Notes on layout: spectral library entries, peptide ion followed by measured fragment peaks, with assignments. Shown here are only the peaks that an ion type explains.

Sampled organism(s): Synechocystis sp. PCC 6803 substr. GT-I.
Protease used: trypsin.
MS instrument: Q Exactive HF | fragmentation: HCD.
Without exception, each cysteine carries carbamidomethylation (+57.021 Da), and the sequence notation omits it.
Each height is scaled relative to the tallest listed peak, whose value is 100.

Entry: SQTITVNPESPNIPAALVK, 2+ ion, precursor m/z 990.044
147.113 5 y1
187.144 4 internal TI-28
201.124 3 internal TV
212.103 4 internal NP
215.139 6 internal TI
216.098 24 b2
240.134 4 internal PAA
246.181 4 y2
298.176 7 internal TIT-18
299.135 28 b3-18
315.166 6 internal TVN
316.187 5 internal TIT
317.146 22 b3
325.187 4 internal PNI
353.218 6 internal IPAA
359.265 4 y3
402.236 4 a4
412.219 22 b4-18
430.230 6 b4
452.286 6 internal PAALV
513.267 13 b5-18
531.278 8 b5
598.392 62 y6
612.336 14 b6-18
618.355 4 y12(2+)
630.348 4 b6
638.314 9 internal PESPNI
711.476 4 y7
726.378 6 b7-18
744.387 4 b7
922.573 29 y9
1009.605 18 y10
1138.649 5 y11
1235.700 100 y12
1332.723 6 y13-17
1349.744 55 y13
1448.812 13 y14
1549.859 19 y15
Chance of being right: 99%

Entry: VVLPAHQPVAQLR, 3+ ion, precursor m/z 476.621
101.071 1 imm(Q)
110.072 25 imm(H)
169.097 1 internal PA
171.149 95 a2
175.119 7 y1
183.149 5 internal LP-28
185.165 4 internal VL-28
199.144 59 b2
209.103 6 internal AH
211.144 5 internal LP
213.160 1 internal VL
266.125 18 internal HQ
271.176 1 y2-17
306.156 14 internal PAH
312.228 1 b3
337.162 6 internal AHQ
342.213 3 y6(2+)
372.881 4 y10(3+)
416.262 3 y3
419.240 6 internal LPAH
434.215 19 internal PAHQ
474.772 27 y8(2+)
487.299 11 y4
501.779 2 y9-17(2+)
510.291 7 y9(2+)
550.306 7 y10-17(2+)
558.818 50 y10(2+)
586.367 4 y5
606.847 4 y11-17(2+)
615.359 45 y11(2+)
666.399 2 y6-17
683.420 100 y6
794.452 5 y7-17
811.479 36 y7
948.538 7 y8
1019.576 9 y9
1116.629 5 y10
Chance of being right: 99%